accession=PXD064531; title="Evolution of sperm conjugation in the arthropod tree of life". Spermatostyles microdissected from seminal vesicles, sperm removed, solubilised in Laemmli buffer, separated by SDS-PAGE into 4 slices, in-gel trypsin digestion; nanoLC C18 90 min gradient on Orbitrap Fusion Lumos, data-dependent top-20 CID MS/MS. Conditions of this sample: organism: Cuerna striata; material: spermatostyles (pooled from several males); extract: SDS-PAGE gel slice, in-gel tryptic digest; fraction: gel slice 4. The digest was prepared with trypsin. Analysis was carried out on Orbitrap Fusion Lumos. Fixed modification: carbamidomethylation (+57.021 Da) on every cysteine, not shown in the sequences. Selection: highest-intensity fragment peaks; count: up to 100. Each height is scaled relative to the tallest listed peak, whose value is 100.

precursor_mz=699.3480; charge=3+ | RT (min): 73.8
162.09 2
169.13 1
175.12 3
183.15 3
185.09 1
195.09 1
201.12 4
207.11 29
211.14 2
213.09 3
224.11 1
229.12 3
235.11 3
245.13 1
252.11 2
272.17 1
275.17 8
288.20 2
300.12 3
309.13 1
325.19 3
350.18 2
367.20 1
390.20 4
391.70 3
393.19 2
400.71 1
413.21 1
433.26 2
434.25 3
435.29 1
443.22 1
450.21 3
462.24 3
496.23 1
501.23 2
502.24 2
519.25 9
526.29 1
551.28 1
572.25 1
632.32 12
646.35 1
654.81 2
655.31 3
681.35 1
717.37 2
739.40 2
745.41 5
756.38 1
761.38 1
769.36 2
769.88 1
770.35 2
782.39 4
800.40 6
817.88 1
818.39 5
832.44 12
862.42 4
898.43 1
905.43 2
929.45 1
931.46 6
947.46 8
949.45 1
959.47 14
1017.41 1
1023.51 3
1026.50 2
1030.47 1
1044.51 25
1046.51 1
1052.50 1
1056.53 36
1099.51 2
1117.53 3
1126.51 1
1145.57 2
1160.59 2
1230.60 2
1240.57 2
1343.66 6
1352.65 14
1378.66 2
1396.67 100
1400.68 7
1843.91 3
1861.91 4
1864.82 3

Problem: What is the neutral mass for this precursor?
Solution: Taking the proton mass 1.00728 off the m/z and then multiplying by 3 gives 2095.022 Da.

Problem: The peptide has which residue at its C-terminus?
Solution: It is lysine (K).

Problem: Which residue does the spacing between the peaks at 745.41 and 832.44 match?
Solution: The step is 87.03; serine (S) has residue mass 87.03 and matches it.

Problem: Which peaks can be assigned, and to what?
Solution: 207.11 a2, 1044.51 y10, 632.32 y6, 832.44 y8, 947.46 y9, 275.17 y3, 1400.68 y14, 1343.66 y13, 931.46 y18^2, 745.41 y7, 1861.91 y18, 390.20 y4, 201.12 y2-17, 235.11 b2, 1843.91 y18-18, 325.19 internal-PIN, 300.12 internal-PDS, 462.24 internal-PINH, 769.36 y15^2, 1026.50 y10-18, 1145.57 y11, 393.19 internal-HGPT, 501.23 y5-18, 1052.50 b10, 929.45 y9-18, 309.13 internal-NHG, 817.88 y16-17^2

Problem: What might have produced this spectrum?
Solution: SFPINHGPTTPDSLLEDGAK
Posterior probability: 99%
Next best: none in contention

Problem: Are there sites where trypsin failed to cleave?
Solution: Count: 0.

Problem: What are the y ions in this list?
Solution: y3, y4, y6, y7, y8, y9, y10, y11, y13, y14, y15 and y18.

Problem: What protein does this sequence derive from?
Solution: Ubiquitin carboxyl-terminal hydrolase (g.23747, A0A1B6GNB3, Cuerna arida), residues 184 to 203.